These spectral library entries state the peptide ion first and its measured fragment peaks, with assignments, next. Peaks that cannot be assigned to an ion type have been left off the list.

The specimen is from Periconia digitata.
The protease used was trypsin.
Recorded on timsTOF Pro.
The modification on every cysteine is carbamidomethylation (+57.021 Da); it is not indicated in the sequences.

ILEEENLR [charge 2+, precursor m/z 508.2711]
  288.200/21 y2
  402.242/16 y3
  531.283/52 y4
  614.296/15 b5
  660.323/302 y5
  789.369/999 y6
  841.423/20 b7
Probability correct: 0.99

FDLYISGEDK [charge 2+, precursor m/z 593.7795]
  263.099/199 b2
  376.183/115 b3
  431.170/59 y4-17
  448.195/135 y4
  462.736/52 y8^2
  535.233/316 y5
  648.313/999 y6
  794.366/67 y7-17
  811.380/639 y7
  906.452/51 y8-18
  924.458/518 y8
  1039.492/291 y9
Probability correct: 0.99

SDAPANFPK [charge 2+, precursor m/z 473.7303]
  355.155/26 int. DAPA
  391.229/32 y3
  505.272/42 y4
  576.309/196 y5
  673.361/999 y6
  744.396/347 y7
  859.421/44 y8
Probability correct: 0.99